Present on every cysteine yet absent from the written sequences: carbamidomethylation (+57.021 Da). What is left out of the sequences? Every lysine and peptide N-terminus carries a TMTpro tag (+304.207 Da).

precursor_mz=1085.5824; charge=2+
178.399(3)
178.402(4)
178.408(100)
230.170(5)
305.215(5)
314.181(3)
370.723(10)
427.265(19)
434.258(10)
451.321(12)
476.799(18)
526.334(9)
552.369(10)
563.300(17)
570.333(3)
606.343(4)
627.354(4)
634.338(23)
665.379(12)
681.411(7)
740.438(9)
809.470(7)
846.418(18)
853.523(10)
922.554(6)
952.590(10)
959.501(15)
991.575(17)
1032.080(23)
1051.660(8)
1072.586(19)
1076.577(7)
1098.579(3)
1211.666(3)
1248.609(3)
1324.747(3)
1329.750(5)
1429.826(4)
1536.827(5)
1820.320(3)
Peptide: unidentified

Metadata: The sample was taken from Homo sapiens. Protease used: trypsin. Acquisition: HCD on Orbitrap Fusion Lumos.